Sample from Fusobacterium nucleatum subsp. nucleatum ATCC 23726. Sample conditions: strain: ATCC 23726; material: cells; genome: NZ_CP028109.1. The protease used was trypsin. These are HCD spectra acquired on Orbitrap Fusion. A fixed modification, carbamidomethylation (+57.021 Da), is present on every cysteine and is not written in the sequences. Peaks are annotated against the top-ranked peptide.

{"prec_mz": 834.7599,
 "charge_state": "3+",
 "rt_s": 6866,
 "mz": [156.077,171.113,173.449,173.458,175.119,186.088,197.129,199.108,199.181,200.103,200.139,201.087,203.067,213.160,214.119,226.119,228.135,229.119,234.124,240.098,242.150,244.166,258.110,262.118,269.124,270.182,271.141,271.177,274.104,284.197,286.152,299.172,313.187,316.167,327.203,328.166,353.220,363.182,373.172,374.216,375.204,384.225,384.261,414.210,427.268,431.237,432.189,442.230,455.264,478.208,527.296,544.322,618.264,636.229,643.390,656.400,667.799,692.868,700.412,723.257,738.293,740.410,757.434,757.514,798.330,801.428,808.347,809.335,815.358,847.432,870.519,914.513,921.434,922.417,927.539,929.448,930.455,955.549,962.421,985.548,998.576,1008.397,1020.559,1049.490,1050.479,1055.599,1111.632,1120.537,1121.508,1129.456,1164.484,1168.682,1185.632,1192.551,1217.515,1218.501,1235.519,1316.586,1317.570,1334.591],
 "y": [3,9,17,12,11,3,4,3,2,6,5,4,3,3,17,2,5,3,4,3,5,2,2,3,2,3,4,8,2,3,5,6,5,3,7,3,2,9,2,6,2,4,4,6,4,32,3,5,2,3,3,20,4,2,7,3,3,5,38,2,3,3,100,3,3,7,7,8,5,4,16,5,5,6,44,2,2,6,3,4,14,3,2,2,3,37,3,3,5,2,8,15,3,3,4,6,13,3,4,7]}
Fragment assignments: 175.119 [y1] | 374.216 [y3] | 431.237 [y4] | 544.322 [y5] | 643.390 [y6] | 700.412 [y7] | 757.434 [y8] | 870.519 [y9] | 927.539 [y10] | 998.576 [y11] | 1055.599 [y12] | 1168.682 [y13] | 214.119 [b2] | 327.203 [b3] | 442.230 [b4] | 815.358 [b8] | 962.421 [b9] | 1164.484 [b11] | 1235.519 [b12] | 1334.591 [b13] | 286.152 [y2-NH3] | 414.210 [y4-NH3] | 527.296 [y5-NH3] | 740.410 [y8-NH3] | 798.330 [b8-NH3] | 1217.515 [b12-H2O] | 1218.501 [b12-NH3] | 1316.586 [b13-H2O] | 1317.570 [b13-NH3] | 171.113 [internal-AV] | 186.088 [internal-GAG] | 200.103 [internal-AQ] | 200.139 [internal-NL-CO] | 203.067 [internal-DS] | 213.160 [internal-VL] | 228.135 [internal-NL] | 229.119 [internal-LD] | 242.150 [internal-LGA] | 270.182 [internal-VLG] | 274.104 [internal-SDA] | 284.197 [internal-AVL] | 299.172 [internal-LGAG] | 373.172 [internal-SDAV]
Match: VNLDSDNGFSDAVLGAGIGGVLGAQR
ID confidence: very high, 99%
Modifications: none | Error: +2.7 ppm | Explained intensity: 68% | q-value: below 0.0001 | Source protein: Complement resistance protein TraT (DNF10_02945, A0A323TXF7) | Residues: 82-107 | Neutral mass: 2501.258 Da | Order not fixed by the main ion series: V1-N2, S5-G8, S10-D11, A24-Q25